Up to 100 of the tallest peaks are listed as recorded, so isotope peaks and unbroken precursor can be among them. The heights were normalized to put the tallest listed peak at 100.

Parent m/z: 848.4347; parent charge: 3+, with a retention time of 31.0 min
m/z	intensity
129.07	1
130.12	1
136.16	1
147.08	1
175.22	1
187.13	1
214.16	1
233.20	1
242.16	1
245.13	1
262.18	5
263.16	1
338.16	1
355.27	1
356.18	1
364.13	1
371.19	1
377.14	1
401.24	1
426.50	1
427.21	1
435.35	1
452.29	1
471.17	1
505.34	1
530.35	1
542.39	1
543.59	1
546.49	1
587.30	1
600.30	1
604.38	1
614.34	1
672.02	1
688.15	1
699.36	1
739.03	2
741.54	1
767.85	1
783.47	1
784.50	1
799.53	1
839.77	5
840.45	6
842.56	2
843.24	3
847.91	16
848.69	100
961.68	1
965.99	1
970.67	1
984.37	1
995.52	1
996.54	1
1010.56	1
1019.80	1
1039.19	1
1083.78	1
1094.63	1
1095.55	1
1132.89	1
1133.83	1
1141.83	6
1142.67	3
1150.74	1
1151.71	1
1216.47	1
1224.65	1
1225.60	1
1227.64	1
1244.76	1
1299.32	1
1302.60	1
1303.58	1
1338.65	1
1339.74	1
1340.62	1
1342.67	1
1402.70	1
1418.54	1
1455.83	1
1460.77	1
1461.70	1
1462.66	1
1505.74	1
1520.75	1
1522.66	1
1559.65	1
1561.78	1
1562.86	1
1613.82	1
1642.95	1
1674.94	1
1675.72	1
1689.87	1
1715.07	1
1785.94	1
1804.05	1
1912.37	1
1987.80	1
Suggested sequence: LFNTSRIPGEETDTIQHVKDSR
Certainty: 0.99
Theoretical neutral mass: 2542.2776 Da; Mass error: +1.8 ppm; Backbone bonds with an ion: 10 of 21; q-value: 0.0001; Protein: Carnitine O-palmitoyltransferase 1, liver isoform (Cpt1a, P97742); Location: 311-332; Precursor neutral mass: 2542.282 Da; Order not fixed by the main ion series: L1-E11, T12-D13
Interpreted peaks: 1141.83 = b20^2 | 262.18 = y2 | 842.56 = parent-H2O^3 | 175.22 = y1 | 542.39 = y9^2 | 604.38 = y5 | 741.54 = y6 | 1083.78 = y9 | 970.67 = b17^2 | 961.68 = b17-H2O^2 | 505.34 = y4 | 1227.64 = b11-NH3 | 371.19 = y6^2 | 1244.76 = b11 | 233.20 = a2 | 587.30 = y5-NH3 | 435.35 = y7^2 | 377.14 = y3 | 245.13 = y2-NH3 | 546.49 = b5-NH3 | 1460.77 = b13 | 1461.70 = b13 M+1 | 1561.78 = b14 | 1562.86 = b14 M+1 | 1674.94 = b15

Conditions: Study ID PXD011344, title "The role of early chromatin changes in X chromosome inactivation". The origin of the sample is Mus musculus. Sample conditions: strain: TX1072 female embryonic stem cell line or derived clone; material: embryonic stem cell nuclear extract; extract: anti-FLAG immunoprecipitation, on-bead digest. Proteolysis: trypsin. Acquisition: HCD on Orbitrap Fusion. The fragment scans are low resolution (about ±0.5 m/z).